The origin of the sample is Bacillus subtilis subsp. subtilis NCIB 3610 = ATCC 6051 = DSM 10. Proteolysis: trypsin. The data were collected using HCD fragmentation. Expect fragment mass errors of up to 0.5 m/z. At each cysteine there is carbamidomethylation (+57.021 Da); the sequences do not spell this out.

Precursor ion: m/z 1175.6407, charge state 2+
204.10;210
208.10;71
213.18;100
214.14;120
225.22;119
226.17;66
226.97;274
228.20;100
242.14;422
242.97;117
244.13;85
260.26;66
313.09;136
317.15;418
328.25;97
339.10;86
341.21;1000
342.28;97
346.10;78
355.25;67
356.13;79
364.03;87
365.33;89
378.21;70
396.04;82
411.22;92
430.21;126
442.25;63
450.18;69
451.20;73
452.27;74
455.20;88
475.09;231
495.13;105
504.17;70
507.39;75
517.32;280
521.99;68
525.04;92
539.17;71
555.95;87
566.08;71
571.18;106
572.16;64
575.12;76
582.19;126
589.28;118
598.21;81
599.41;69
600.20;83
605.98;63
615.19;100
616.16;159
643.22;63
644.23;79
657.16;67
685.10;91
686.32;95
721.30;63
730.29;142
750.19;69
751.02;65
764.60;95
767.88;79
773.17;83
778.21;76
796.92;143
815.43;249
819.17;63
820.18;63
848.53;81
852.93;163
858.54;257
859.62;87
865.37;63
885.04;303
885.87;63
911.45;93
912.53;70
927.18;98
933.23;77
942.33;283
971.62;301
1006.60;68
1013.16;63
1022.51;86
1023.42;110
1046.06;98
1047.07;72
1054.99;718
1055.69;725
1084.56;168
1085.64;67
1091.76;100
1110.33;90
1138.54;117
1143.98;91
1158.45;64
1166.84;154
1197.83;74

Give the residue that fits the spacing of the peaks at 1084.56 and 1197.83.
The difference is 113.27, which corresponds to leucine or isoleucine (L/I), residue mass 113.08.

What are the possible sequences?
LQPENPTM[Oxidation]EPIILQNVSILGK - 99%

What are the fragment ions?
m/z 204.10: y2
m/z 317.15: y3
m/z 430.21: y4
m/z 517.32: y5
m/z 730.29: y7
m/z 858.54: y8
m/z 971.62: y9
m/z 1084.56: y10
m/z 1197.83: y11
m/z 885.04: y16++
m/z 1006.60: y18++
m/z 1054.99: y19++
m/z 242.14: b2
m/z 339.10: b3
m/z 582.19: b5
m/z 450.18: b4-H2O
m/z 451.20: b4-NH3
m/z 214.14: a2
m/z 1166.84: precursor-H2O++
m/z 859.62: y8 M+1
m/z 1085.64: y10 M+1

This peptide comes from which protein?
LexA repressor (lexA, P31080), residues 176 to 196.

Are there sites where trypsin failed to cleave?
None.